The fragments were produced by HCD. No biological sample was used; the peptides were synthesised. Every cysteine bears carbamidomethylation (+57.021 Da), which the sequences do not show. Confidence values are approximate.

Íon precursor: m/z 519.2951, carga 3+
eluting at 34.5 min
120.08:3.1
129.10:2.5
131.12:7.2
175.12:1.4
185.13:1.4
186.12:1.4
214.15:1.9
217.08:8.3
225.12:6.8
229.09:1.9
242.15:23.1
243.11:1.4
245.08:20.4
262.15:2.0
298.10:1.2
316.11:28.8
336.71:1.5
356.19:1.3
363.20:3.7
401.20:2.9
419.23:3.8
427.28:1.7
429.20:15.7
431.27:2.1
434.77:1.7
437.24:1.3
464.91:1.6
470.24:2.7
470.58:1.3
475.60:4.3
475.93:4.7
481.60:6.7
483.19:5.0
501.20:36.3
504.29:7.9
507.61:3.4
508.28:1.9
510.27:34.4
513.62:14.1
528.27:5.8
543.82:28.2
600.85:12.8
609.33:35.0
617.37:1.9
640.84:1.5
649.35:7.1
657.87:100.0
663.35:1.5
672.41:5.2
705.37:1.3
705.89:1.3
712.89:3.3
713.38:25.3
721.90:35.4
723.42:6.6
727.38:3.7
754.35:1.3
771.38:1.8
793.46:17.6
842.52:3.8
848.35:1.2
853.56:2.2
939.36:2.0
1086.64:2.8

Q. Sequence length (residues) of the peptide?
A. Residues: 13.

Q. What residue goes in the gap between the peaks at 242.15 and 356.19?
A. The spacing comes out at 114.04. That corresponds to asparagine (N), residue mass 114.04.

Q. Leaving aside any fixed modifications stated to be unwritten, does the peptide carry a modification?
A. None to report.

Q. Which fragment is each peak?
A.
y3	431.27
y5	672.41
y5²⁺	336.71
y7	842.52
y9	1086.64
y9²⁺	543.82
y10²⁺	600.85
y11²⁺	657.87
y12²⁺	721.90
y12³⁺	481.60
b2	242.15
b3	356.19
b4	470.24
b7	771.38
y1-H2O	129.10
y11-NH3²⁺	649.35
y12-NH3²⁺	713.38
b2-NH3	225.12
b7-NH3	754.35
a2	214.15
precursor-NH3³⁺	513.62
int. NN	229.09
int. QN	243.11
F immonium	120.08

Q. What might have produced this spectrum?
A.
  IQNNPFGIQIQRK	near certain